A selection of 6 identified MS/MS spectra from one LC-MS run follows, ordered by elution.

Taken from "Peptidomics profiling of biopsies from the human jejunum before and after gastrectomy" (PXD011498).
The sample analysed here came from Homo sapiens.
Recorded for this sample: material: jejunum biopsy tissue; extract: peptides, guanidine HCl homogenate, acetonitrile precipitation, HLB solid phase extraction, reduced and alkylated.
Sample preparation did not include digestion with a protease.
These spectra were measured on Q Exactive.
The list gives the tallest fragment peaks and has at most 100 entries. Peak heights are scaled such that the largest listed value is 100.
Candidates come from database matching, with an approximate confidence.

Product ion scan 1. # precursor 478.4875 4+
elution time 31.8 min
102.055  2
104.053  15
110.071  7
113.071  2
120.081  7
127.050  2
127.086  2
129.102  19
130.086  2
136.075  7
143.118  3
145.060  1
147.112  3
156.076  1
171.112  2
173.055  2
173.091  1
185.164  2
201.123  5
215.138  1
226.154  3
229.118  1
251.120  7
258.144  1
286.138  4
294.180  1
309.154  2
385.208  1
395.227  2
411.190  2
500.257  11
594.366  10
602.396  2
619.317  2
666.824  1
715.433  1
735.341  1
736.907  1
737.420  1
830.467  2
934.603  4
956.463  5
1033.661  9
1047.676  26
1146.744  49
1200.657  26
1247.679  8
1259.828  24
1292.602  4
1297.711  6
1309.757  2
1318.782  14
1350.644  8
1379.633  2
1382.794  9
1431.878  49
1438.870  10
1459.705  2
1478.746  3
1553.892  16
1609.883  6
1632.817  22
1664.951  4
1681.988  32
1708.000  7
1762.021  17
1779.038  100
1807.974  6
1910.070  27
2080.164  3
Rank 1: MFGPKGFGRGGAESHTFK
Confidence: 90%
Modifications: none
Explained intensity: 17%
Organism: Homo sapiens
Peak labels:
y1 +K	147.112
y2 +F	294.180
y3 +T	395.227
y5 +SH	619.317
y13	1350.644
y14 +K	1478.746
y16 +GP	1632.817
b13	1292.602
b14 +S	1379.633
y1-H2O	129.102
y1-NH3	130.086
y13-H2O²⁺	666.824
a2	251.120
imm(E)	102.055
imm(M)	104.053
imm(H)	110.071
imm(F)	120.081

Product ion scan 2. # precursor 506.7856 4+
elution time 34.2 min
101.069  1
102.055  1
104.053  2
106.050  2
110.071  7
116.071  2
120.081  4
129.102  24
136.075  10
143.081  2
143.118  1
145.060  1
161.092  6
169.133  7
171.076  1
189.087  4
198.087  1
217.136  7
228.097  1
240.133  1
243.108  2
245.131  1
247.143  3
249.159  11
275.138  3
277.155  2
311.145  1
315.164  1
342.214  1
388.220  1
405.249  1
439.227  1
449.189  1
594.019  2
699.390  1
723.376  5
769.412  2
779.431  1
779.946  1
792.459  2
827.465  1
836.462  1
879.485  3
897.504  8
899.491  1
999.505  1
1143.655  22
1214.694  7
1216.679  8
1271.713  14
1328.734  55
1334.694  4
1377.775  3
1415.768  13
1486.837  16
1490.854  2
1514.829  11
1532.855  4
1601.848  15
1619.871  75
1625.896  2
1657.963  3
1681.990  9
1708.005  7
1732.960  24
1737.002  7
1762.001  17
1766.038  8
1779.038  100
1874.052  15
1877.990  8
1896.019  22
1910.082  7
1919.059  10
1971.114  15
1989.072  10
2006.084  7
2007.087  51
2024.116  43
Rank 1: KYIPSRGPLDKWRALHS
Confidence: 90%
Modifications: none
Explained intensity: 30%
Organism: Homo sapiens
Peak labels:
y1 +S	106.050
y2 +H	243.108
y6	769.412
y7 +K	897.504
y14	1619.871
y15 +I	1732.960
y16 +Y	1896.019
b3 +KYI	405.249
b16	1919.059
y7-H2O	879.485
y14-H2O	1601.848
b2-NH3	275.138
b3-NH3	388.220
prec	2024.116
imm(H)	110.071
imm(Y)	136.075

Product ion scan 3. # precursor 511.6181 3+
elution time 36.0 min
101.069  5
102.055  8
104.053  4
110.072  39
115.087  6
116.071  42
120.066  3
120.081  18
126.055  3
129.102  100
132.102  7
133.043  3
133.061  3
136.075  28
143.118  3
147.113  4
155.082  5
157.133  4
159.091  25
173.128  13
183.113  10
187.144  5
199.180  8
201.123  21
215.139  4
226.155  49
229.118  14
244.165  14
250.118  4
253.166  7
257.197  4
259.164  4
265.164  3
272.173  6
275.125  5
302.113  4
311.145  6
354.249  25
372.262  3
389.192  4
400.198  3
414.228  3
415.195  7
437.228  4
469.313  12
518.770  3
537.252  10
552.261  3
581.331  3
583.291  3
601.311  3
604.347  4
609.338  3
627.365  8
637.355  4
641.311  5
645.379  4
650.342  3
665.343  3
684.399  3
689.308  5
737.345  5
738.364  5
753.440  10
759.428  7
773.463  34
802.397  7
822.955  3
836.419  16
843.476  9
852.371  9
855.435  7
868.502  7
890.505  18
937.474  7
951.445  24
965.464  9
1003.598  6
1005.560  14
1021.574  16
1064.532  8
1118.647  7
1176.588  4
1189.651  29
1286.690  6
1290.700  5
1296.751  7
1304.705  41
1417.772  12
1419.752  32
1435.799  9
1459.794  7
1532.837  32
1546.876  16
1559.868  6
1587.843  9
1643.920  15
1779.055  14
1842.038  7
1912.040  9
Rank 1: LDWIHHYVPKKP
Confidence: 99%
Modifications: none
Explained intensity: 38%
Peak labels:
y1 +P	116.071
y2 +K	244.165
y3 +K	372.262
y4 +P	469.313
y7 +HYV	868.502
y8 +H	1005.560
y9 +I	1118.647
y11 +DW	1419.752
b2 +LD	229.118
b3 +W	415.195
b5 +IH	665.343
b6 +H	802.397
b7 +Y	965.464
b8 +V	1064.532
b11 +PKK	1417.772
y2-H2O	226.155
y3-H2O	354.249
a2	201.123
a7	937.474
prec	1532.837
int. HYV	400.198
int. WIH	437.228
imm(H)	110.072
imm(Y)	136.075
imm(W)	159.091

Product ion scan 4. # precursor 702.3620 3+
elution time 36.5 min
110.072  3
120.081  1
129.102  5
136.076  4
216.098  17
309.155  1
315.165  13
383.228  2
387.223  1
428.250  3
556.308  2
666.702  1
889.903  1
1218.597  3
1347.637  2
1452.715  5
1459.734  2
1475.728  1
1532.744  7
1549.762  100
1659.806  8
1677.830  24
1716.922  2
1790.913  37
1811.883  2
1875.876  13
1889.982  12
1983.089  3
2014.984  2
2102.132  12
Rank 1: TNVLQPPANRPQERGDELA
Confidence: 90%
Modifications: none
Explained intensity: 79%
Organism: Homo sapiens
Peak labels:
y13	1452.715
y14 +P	1549.762
y15 +Q	1677.830
y16 +L	1790.913
y17 +V	1889.982
b2 +TN	216.098
b3 +V	315.165
b4 +L	428.250
b5 +Q	556.308
y14-NH3	1532.744
y15-H2O	1659.806

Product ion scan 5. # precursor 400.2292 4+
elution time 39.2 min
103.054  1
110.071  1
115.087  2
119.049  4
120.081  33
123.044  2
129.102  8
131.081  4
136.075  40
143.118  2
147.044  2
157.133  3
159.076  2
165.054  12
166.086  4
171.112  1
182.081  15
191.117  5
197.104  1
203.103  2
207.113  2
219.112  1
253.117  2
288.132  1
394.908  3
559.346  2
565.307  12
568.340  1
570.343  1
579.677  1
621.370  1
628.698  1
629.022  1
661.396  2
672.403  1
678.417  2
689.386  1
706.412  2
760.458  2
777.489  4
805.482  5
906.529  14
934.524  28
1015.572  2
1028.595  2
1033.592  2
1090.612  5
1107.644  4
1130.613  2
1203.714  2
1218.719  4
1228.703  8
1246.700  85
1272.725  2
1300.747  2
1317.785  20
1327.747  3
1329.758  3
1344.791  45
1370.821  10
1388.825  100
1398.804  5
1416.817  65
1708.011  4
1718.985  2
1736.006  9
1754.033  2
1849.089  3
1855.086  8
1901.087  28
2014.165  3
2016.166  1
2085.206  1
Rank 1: VFRRFVEVGRVAY
Confidence: 99%
Modifications: none
Explained intensity: 52%
Organism: Homo sapiens
Peak labels:
y1 +Y	182.081
y2 +A	253.117
y5 +GRV	565.307
b4	559.346
b5 +F	706.412
b6 +V	805.482
b7 +E	934.524
b8 +V	1033.592
b9 +G	1090.612
b12 +RVA	1416.817
b5-NH3	689.386
b8-H2O	1015.572
b10-H2O	1228.703
b12-H2O	1398.804
a5	678.417
a6	777.489
a7	906.529
a12	1388.825
int. VA-CO	143.118
int. VA	171.112
imm(F)	120.081
imm(Y)	136.075

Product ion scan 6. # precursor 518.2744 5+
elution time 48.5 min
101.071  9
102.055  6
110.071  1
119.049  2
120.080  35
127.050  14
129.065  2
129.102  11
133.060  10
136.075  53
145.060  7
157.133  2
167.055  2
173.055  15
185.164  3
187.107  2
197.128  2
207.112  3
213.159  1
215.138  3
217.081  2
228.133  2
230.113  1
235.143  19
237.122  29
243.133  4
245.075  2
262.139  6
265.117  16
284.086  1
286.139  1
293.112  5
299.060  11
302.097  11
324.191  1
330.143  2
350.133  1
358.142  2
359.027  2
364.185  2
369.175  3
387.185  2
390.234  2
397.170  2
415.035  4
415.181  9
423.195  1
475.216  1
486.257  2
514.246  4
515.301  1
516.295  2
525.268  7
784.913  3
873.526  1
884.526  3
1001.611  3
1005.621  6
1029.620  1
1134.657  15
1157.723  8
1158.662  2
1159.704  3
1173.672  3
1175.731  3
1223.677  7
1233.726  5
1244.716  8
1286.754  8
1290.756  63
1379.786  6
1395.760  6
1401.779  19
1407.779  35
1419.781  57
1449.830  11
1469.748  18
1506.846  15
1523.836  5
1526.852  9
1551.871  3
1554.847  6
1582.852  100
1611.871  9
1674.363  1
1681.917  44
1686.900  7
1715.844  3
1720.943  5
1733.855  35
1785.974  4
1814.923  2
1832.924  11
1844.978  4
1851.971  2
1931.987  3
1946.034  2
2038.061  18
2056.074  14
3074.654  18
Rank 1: GDELVQTYVYEGVEAKRIFKKD
Confidence: 99%
Modifications: none
Explained intensity: 59%
Organism: Homo sapiens
Peak labels:
y2 +KD	262.139
y3 +K	390.234
y8	1005.621
y9 +E	1134.657
y10 +V	1233.726
y11 +G	1290.756
y12 +E	1419.781
y13 +Y	1582.852
y14 +V	1681.917
y15 +Y	1844.978
y16 +T	1946.034
b2 +GD	173.055
b3 +E	302.097
b4 +L	415.181
b5 +V	514.246
y3-NH3²⁺	187.107
y12-H2O	1401.779
y17-H2O	2056.074
b3-H2O	284.086
b4-H2O	397.170
a2	145.060
a4	387.185
a5	486.257
int. LV-CO	185.164
int. LV	213.159
int. EL-CO	215.138
int. DE-CO	217.081
int. VQ	228.133
int. QT	230.113
int. TY-CO	237.122
int. EL	243.133
int. DE	245.075
int. TY	265.117
int. EGV	286.139
int. YE	293.112
int. YEG	350.133
int. TYV	364.185
imm(Q)	101.071
imm(E)	102.055
imm(F)	120.080
imm(Y)	136.075